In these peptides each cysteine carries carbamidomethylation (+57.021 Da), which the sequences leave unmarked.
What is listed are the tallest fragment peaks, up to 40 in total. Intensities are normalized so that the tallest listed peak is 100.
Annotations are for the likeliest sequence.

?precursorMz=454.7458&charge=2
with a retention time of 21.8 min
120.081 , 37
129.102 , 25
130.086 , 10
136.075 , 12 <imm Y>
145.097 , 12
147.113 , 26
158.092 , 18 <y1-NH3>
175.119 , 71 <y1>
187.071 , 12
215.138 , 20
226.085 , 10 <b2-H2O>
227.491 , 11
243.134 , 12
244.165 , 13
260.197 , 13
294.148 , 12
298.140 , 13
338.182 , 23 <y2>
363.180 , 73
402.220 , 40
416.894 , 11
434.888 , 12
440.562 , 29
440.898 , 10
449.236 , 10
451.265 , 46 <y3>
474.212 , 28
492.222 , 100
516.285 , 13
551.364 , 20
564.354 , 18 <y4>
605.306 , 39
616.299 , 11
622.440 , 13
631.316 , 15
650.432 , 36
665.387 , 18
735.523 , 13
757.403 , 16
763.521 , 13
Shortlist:
1. ENTLLYR (99%)
PTMs: none; Elemental formula: C40H65N11O13; Error: +0.8 ppm; Backbone bonds with an ion: 4 of 6; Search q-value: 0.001; Measured neutral mass: 907.477 Da; Order taken from the database: E1-T3

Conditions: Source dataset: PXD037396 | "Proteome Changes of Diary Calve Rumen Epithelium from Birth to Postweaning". Source organism: Bos taurus. Sample details: strain: Holstein; material: rumen epithelium. Proteolytic enzyme: trypsin. MS/MS on Q Exactive HF, fragmentation by HCD.